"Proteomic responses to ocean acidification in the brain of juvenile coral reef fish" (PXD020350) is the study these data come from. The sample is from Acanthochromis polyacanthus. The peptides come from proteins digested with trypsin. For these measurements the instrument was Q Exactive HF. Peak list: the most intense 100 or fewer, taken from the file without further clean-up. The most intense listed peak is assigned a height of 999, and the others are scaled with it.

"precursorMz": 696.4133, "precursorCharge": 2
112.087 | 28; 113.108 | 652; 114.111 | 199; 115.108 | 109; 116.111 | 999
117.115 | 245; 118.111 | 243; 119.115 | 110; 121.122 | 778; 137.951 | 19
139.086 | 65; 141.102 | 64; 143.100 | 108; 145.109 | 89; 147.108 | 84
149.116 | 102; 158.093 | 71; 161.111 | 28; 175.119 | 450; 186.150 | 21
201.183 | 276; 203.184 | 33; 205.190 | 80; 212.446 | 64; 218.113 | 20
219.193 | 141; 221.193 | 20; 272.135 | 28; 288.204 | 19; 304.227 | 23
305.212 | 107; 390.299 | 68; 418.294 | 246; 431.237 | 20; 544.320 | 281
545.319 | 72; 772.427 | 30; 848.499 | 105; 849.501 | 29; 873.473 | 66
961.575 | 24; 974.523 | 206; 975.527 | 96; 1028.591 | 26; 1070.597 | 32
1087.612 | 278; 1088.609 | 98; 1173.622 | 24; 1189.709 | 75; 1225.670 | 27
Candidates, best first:
  (+304.21)-LTTLDIAANR	confident, 99%
PTMs: an iTRAQ 8-plex tag on the N-terminus | Molecular formula: C53[13C]7H106N17[15N]O19 | Theoretical neutral mass: 1390.8087 Da | Mass error: +2.4 ppm | Bonds covered: 6 of 9 | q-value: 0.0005 | From protein: Protein phosphatase 1 regulatory subunit 7 (A0A3Q1GTM3) | Protein positions: 261-270 | Species: Acanthochromis polyacanthus | Observed mass: 1390.812 Da
Assigned peaks:
175.119,y1
431.237,y4
544.320,y5
772.427,y7
873.473,y8
974.523,y9
418.294,b1
848.499,b5
961.575,b6
158.093,y1-NH3
272.135,y2-NH3
390.299,a1
112.087,R-NH3 immonium
305.212,cleaved tag
113.108,reporter
114.111,reporter
115.108,reporter
116.111,reporter
117.115,reporter
118.111,reporter
119.115,reporter
121.122,reporter
545.319,y5 isotope
849.501,b5 isotope
975.527,y9 isotope